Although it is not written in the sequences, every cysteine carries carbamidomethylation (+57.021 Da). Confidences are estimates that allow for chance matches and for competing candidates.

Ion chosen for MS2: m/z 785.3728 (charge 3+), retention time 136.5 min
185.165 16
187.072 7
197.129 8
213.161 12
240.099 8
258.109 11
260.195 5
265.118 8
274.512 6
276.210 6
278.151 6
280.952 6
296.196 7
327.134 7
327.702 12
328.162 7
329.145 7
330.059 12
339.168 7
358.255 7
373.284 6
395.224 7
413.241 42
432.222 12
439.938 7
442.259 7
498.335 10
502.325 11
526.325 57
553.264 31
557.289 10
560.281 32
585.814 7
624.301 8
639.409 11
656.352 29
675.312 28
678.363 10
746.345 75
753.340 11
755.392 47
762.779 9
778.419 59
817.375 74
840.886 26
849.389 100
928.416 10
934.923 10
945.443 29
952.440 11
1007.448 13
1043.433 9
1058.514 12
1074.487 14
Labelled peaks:
  432.222 y3 +QER
  560.281 y4 +Q
  675.312 y5 +D
  746.345 y6 +A
  945.443 y8 +QA
  1074.487 y9 +E
  849.389 y16++
  213.161 b2 +VL
  656.352 b6
  928.416 y8-NH3
  840.886 y16-NH3++
  185.165 a2
  187.072 internal GE
  240.099 internal EQ-H2O
  258.109 internal EQ
  329.145 internal AEQ
  553.264 internal PPTAGE
Assignment: VLSQPMPPTAGEAEQAADQQER via the M+1 peak
Confidence in the match: good
Modifications: none; Formula: C97H157N29O37S; Monoisotopic mass: 2352.1016 Da; Share of listed intensity explained: 45%; Measured neutral mass: 2353.097 Da (M+1 peak); Order not shown by the fragments: V1-L2, S3-M6, P7-A13, Q15-A16, Q20-R22

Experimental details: Source organism: Homo sapiens. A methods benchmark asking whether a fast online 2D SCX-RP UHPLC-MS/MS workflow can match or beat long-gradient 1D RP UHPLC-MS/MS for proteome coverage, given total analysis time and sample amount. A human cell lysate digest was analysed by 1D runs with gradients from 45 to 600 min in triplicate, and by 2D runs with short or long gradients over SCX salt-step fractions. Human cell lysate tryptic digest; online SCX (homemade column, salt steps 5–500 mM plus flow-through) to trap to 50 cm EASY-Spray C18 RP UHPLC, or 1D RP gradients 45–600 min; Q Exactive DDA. Sample conditions: material: cell lysate tryptic digest; method: 1D RP UHPLC-MS/MS, 480 min gradient. Enzyme used for proteolysis: trypsin. Peptide fragmentation: HCD.